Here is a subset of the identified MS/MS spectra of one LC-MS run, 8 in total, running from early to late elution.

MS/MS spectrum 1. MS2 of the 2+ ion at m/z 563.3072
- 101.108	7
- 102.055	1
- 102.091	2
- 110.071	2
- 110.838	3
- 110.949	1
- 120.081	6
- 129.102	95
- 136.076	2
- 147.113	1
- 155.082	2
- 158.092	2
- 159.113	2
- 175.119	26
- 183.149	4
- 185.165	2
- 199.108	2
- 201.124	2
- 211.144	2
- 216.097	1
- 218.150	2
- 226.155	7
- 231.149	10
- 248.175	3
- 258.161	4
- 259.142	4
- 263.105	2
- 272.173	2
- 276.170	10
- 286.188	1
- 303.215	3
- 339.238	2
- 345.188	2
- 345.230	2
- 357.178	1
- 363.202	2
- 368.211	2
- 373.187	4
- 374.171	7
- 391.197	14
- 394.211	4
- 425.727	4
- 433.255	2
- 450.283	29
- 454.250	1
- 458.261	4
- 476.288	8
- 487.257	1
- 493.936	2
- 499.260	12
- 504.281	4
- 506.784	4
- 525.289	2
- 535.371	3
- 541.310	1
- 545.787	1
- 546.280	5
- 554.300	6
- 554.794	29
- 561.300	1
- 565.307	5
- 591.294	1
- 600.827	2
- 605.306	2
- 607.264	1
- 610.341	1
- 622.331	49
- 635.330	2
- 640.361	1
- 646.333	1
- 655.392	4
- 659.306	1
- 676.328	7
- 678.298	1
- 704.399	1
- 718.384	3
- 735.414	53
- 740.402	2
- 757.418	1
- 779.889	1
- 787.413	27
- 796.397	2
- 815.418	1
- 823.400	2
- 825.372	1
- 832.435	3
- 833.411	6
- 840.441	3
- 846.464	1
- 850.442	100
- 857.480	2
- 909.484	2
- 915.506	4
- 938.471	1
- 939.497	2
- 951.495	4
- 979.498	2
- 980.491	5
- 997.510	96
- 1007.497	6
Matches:
1. KFDIGDFKR - very strong
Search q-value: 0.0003; Species: Akkermansia muciniphila
Explained peaks:
101.108	a1
120.081	immonium F
158.092	y1-NH3
175.119	y1
248.175	a2
258.161	b2-H2O
259.142	b2-NH3
263.105	int FD
276.170	b2
286.188	y2-NH3
303.215	y2
363.202	a3
368.211	y6²⁺
373.187	b3-H2O
374.171	b3-NH3
391.197	b3
425.727	y7²⁺
433.255	y3-NH3
450.283	y3
476.288	a4
487.257	b4-NH3
499.260	y8²⁺
504.281	b4
554.300	precursor-H2O²⁺
554.794	precursor-NH3²⁺
561.300	b5
565.307	y4
605.306	y5-NH3
622.331	y5
659.306	b6-NH3
676.328	b6
718.384	y6-NH3
735.414	y6
823.400	b7
832.435	y7-H2O
833.411	y7-NH3
850.442	y7
951.495	b8
979.498	y8-H2O
980.491	y8-NH3
997.510	y8

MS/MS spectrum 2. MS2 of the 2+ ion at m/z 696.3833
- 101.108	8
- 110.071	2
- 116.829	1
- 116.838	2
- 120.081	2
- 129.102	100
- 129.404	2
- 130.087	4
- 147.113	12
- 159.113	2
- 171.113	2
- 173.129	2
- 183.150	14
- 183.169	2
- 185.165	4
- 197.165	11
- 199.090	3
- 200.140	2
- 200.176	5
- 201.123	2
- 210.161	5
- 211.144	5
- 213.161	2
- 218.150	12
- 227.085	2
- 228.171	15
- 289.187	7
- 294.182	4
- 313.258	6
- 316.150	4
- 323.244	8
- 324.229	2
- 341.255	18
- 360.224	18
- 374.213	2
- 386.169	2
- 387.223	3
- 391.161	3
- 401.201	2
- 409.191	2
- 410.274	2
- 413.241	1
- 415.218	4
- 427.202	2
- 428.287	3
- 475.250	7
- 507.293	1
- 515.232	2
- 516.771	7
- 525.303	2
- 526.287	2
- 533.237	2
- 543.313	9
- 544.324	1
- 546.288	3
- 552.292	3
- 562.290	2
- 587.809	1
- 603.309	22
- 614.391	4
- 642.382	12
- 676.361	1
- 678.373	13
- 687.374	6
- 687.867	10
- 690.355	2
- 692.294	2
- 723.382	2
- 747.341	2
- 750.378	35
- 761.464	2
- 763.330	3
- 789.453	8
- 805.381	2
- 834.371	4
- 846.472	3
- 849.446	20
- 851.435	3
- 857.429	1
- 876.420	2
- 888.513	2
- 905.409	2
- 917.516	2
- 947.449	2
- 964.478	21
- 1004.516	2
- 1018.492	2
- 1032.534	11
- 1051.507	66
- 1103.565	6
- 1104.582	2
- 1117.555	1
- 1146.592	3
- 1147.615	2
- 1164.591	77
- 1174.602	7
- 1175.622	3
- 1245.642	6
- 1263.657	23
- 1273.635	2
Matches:
1. KVISDVFGADAAAK - very strong
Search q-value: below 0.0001; Species: Akkermansia muciniphila
Explained peaks:
101.108	a1
120.081	immonium F
129.102	y1-H2O
130.087	y1-NH3
147.113	y1
185.165	int VI-CO
200.140	y2-H2O
200.176	a2
201.123	y2-NH3
210.161	b2-H2O
211.144	b2-NH3
213.161	int VI
218.150	y2
228.171	b2
289.187	y3
313.258	a3
316.150	int ISD
323.244	b3-H2O
324.229	b3-NH3
341.255	b3
360.224	y4
391.161	int FGAD
410.274	b4-H2O
415.218	int VISD
428.287	b4
475.250	y5
516.771	b10²⁺
525.303	b5-H2O
526.287	b5-NH3
543.313	b5
546.288	y6
552.292	b11²⁺
587.809	b12²⁺
603.309	y7
614.391	a6
642.382	b6
687.374	precursor-H2O²⁺
687.867	precursor-NH3²⁺
750.378	y8
789.453	b7
846.472	b8
849.446	y9
917.516	b9
947.449	y10-NH3
964.478	y10
1032.534	b10
1051.507	y11
1103.565	b11
1164.591	y12
1174.602	b12
1245.642	b13
1263.657	y13

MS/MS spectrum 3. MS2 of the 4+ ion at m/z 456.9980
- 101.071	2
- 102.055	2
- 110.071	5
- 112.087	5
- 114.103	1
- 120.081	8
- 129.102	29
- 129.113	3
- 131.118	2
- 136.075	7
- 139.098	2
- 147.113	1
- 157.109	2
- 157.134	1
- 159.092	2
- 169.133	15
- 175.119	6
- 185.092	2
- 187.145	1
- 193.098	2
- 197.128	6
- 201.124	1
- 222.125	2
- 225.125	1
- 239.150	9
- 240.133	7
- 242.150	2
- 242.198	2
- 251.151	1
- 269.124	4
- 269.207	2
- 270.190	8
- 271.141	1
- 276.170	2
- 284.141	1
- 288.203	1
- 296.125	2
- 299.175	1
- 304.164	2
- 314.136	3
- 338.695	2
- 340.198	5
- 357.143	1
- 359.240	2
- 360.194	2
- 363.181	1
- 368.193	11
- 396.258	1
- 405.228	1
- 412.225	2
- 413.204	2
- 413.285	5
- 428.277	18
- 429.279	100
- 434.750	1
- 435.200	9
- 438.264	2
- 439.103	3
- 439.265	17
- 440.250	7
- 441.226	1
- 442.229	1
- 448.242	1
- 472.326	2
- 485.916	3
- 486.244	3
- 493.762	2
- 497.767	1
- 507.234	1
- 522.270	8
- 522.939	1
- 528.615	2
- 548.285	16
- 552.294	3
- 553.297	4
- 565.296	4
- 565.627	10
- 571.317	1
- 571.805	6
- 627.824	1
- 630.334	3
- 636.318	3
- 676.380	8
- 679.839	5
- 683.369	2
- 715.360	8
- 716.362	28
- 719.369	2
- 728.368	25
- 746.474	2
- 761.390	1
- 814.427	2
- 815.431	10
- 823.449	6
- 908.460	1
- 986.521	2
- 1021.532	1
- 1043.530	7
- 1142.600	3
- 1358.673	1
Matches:
1. IQKPSEVGYFKLMER - very strong
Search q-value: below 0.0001; Species: Akkermansia muciniphila
Explained peaks:
101.071	immonium Q
102.055	immonium E
112.087	immonium R-NH3
120.081	immonium F
129.113	immonium R
136.075	immonium Y
157.109	y1-H2O
175.119	y1
225.125	b2-NH3
242.150	b2
296.125	int PSE-H2O
304.164	y2
314.136	int PSE
338.695	y5²⁺
412.225	y6²⁺
413.204	int PSEV
435.200	y3
442.229	int KPSE
485.916	y12³⁺
493.762	y7²⁺
522.270	y8²⁺
528.615	y13³⁺
548.285	y4
571.805	y9²⁺
627.824	y10-NH3²⁺
630.334	b11-H2O²⁺
636.318	y10²⁺
676.380	y5
679.839	y11²⁺
683.369	b6
719.369	y12-H2O²⁺
728.368	y12²⁺
823.449	y6
986.521	y7
1043.530	y8
1142.600	y9
1358.673	y11

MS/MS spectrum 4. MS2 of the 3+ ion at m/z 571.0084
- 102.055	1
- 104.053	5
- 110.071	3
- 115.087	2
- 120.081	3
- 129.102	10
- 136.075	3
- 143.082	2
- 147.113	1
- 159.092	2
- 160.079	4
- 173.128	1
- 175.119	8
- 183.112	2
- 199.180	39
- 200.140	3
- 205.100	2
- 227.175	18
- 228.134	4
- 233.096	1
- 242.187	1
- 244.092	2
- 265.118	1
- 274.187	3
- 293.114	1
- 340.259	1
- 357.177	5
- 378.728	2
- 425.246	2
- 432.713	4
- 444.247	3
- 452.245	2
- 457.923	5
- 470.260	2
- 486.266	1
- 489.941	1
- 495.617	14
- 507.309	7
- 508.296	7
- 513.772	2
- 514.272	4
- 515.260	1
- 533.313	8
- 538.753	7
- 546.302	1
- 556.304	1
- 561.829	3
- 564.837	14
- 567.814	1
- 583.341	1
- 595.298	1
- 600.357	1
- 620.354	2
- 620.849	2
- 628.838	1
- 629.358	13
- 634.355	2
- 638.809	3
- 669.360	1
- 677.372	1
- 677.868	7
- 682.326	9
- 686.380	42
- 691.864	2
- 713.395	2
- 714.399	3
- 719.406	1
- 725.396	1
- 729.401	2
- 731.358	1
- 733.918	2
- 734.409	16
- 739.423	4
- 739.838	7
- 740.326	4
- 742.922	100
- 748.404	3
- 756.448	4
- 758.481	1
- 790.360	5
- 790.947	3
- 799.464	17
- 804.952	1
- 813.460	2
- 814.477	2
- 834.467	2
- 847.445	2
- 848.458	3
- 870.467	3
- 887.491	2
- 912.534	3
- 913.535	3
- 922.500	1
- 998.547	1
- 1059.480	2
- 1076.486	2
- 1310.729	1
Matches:
1. IILNELKMPLNTRR - very strong
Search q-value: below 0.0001; Species: Akkermansia muciniphila
Explained peaks:
102.055	immonium E
104.053	immonium M
175.119	y1
199.180	a2
200.140	int LN-CO
227.175	b2
228.134	int LN
242.187	int LK
244.092	int NE
340.259	b3
357.177	int LNE
378.728	y6²⁺
444.247	y7²⁺
457.923	y11³⁺
470.260	int ILNE
495.617	y12³⁺
508.296	y8²⁺
533.313	y13³⁺
564.837	y9²⁺
583.341	b5
620.354	y10-H2O²⁺
620.849	y10-NH3²⁺
629.358	y10²⁺
677.372	y11-H2O²⁺
677.868	y11-NH3²⁺
686.380	y11²⁺
733.918	y12-H2O²⁺
734.409	y12-NH3²⁺
739.423	y6-NH3
742.922	y12²⁺
756.448	y6
790.947	y13-NH3²⁺
799.464	y13²⁺
870.467	y7-NH3
887.491	y7
998.547	y8-NH3

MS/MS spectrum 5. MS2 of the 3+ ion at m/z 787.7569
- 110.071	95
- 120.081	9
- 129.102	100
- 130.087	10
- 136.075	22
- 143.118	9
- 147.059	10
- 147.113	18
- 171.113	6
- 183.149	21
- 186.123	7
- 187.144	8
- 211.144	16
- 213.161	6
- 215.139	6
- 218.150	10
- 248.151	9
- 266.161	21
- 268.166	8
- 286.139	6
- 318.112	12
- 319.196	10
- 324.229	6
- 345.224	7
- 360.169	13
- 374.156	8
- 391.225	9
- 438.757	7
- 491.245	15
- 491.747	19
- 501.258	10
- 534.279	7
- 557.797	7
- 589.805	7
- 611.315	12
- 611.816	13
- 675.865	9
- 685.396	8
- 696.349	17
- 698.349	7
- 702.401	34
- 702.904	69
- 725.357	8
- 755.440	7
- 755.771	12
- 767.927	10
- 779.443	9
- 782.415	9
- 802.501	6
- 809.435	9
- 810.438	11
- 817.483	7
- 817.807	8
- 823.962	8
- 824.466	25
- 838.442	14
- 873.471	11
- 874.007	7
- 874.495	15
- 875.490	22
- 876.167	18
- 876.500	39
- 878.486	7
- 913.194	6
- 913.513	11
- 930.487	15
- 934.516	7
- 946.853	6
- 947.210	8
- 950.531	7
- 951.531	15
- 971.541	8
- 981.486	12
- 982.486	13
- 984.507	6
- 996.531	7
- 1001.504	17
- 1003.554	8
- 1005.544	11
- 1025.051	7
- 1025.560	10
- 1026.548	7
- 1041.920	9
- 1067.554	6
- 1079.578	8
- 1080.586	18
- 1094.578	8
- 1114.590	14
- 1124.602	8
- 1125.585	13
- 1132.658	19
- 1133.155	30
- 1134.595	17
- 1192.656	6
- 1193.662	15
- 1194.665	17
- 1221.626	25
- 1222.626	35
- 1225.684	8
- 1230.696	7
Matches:
1. GRELPGDLYLIEEPSIGLHPR - strong
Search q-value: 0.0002; Species: Akkermansia muciniphila
Explained peaks:
110.071	immonium H
136.075	immonium Y
286.139	int GDL
438.757	y8²⁺
501.258	b9²⁺
557.797	b10²⁺
725.357	b7
779.443	y7
810.438	y14-NH3²⁺
838.442	b8
876.500	y8
1001.504	b9
1005.544	y9
1114.590	b10
1134.595	y10
Another precursor seems to contribute: GLPILEGVELNKYK/2 at m/z 786.96, with y1 147.113, b2 171.113, b3 268.166, y8 950.531, y9 1079.578, y10 1192.656

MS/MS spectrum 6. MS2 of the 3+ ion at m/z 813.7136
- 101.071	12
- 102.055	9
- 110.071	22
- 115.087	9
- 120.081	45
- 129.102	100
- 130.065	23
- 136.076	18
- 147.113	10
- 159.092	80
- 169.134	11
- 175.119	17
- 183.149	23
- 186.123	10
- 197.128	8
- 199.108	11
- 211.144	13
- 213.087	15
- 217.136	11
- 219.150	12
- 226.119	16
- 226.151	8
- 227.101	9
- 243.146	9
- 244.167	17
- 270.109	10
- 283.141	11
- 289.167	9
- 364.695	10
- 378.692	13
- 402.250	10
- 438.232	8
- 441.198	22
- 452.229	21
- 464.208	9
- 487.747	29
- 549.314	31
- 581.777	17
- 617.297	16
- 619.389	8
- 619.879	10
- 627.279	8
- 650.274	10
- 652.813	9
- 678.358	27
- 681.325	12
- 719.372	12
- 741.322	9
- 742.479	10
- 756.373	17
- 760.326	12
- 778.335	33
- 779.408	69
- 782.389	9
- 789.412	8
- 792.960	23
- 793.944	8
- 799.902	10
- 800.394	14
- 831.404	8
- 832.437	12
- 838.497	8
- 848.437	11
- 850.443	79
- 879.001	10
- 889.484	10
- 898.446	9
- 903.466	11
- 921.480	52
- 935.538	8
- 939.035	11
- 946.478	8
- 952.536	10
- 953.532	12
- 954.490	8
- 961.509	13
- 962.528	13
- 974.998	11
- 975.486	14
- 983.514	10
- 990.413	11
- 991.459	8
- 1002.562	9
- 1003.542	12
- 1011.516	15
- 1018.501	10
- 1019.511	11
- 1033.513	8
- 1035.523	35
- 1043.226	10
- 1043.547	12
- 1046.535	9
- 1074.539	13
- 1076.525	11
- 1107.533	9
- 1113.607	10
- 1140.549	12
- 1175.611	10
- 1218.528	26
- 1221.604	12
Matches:
1. DGKYGEQPDLDWNAATEFINR - very strong
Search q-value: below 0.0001; Species: Akkermansia muciniphila
Explained peaks:
101.071	immonium Q
102.055	immonium E
120.081	immonium F
136.076	immonium Y
159.092	immonium W
175.119	y1
186.123	int GK
213.087	int PD
226.119	int QP
283.141	b3-H2O
289.167	y2
402.250	y3
441.198	int PDLD
464.208	b4
549.314	y4
627.279	int PDLDW
650.274	b6
678.358	y5
741.322	int PDLDWN
760.326	b7-H2O
778.335	b7
779.408	y6
831.404	y14²⁺
832.437	y7-H2O
850.443	y7
903.466	y8-H2O
921.480	y8
990.413	b9
1018.501	y9-NH3
1019.511	y9-NH3 iso1
1035.523	y9
1218.528	b11
1221.604	y10

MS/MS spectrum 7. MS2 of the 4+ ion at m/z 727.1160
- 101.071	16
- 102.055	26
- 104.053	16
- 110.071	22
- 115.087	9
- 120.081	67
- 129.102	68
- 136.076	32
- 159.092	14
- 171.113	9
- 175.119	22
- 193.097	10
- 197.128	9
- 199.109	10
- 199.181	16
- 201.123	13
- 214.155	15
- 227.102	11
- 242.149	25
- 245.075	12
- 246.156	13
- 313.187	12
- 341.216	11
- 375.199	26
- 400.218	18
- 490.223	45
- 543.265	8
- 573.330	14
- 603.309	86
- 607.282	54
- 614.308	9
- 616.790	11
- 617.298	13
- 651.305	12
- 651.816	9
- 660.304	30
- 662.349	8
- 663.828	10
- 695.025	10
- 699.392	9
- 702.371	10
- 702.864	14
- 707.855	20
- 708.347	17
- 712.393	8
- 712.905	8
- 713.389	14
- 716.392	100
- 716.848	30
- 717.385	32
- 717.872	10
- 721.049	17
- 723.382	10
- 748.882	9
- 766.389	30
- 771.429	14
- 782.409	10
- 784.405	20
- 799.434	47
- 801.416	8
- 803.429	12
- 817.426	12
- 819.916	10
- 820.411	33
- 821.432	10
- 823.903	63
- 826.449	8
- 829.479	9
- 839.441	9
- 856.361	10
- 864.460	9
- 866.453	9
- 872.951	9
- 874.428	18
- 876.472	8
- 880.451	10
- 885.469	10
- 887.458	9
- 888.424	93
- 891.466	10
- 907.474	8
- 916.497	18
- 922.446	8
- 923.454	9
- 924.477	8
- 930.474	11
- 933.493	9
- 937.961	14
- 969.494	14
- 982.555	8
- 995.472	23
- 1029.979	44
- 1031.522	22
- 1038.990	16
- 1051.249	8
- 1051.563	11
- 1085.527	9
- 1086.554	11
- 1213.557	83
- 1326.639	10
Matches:
1. SEQVQRGHYFSIVDEVDSILIDEAR - very strong
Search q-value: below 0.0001; Species: Akkermansia muciniphila
Explained peaks:
101.071	immonium Q
102.055	immonium E
110.071	immonium H
120.081	immonium F
136.076	immonium Y
175.119	y1
201.123	int SI
245.075	int DE
246.156	y2
375.199	y3
490.223	y4
543.265	b9²⁺
603.309	y5
616.790	b10²⁺
651.305	b11-H2O²⁺
660.304	b11²⁺
707.855	b12-H2O²⁺
708.347	b12-NH3²⁺
716.392	y6
716.848	b12²⁺
766.389	b13²⁺
823.903	b14²⁺
829.479	y7
888.424	b15²⁺
916.497	y8
922.446	b8
923.454	b8 iso1
937.961	b16²⁺
995.472	b17²⁺
1029.979	b18-H2O²⁺
1031.522	y9
1038.990	b18²⁺
1085.527	b9

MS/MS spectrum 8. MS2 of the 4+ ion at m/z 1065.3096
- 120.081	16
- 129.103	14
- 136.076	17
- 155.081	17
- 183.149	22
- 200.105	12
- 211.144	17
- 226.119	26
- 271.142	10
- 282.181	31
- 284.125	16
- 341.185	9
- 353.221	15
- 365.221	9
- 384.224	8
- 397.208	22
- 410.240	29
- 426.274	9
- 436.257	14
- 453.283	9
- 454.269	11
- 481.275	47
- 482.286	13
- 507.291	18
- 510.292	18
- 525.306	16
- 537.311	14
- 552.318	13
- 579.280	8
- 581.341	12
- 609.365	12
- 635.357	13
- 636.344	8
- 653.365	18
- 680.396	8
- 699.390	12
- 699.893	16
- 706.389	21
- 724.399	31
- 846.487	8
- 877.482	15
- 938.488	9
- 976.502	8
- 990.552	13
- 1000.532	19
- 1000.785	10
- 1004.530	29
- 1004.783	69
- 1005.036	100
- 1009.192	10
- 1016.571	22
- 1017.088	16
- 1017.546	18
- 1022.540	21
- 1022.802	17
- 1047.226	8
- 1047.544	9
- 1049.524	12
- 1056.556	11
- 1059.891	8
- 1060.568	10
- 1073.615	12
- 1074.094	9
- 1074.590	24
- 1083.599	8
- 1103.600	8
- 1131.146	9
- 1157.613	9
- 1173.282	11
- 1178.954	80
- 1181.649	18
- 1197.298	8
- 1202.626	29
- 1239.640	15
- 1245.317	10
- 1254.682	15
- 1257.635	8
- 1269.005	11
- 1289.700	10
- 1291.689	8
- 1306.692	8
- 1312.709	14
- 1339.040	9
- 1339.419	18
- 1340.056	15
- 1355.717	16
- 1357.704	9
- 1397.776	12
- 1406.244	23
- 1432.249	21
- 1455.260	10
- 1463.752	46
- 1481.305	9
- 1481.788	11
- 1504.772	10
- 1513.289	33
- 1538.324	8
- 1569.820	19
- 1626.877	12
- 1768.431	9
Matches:
1. ATAPLAQAPDALLVDTSDM[+15.9949]TIDQVVRFITDNIQQKLSSR - strong
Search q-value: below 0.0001; Species: Akkermansia muciniphila
Explained peaks:
120.081	immonium F
155.081	b2-H2O
226.119	b3-H2O
271.142	int AQA
284.125	int APD
341.185	b4
353.221	int APLA
410.240	int PLAQ
426.274	a5
436.257	b5-H2O
454.269	b5
507.291	b6-H2O
525.306	b6
537.311	y9²⁺
609.365	int PDALLV
635.357	y16³⁺
636.344	b7-NH3
653.365	b7
706.389	b8-H2O
724.399	b8
846.487	y7
1004.530	y36⁴⁺
1004.783	y36⁴⁺ iso1
1005.036	y36⁴⁺ iso2
1009.192	y26³⁺
1016.571	y17²⁺
1073.615	y9
1074.094	y18²⁺
1103.600	b12-NH3
1178.954	y31³⁺
1202.626	y32³⁺
1245.317	y33³⁺
1254.682	y21²⁺
1269.005	y34³⁺
1289.700	y11
1306.692	y35³⁺
1339.040	y36³⁺
1355.717	y23²⁺
1406.244	y24²⁺
1455.260	y25-NH3²⁺
1463.752	y25²⁺
1504.772	y26-NH3²⁺
1513.289	y26²⁺
1569.820	y27²⁺

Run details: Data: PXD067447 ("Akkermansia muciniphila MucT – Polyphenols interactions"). Origin (species): Akkermansia muciniphila ATCC BAA-835. The sample: strain: MucT (ATCC BAA-835); material: cells; medium: basal medium; treatment: vehicle control; time: 12 h. Enzyme: trypsin. Fragmentation: HCD; instrument: Orbitrap Exploris 480.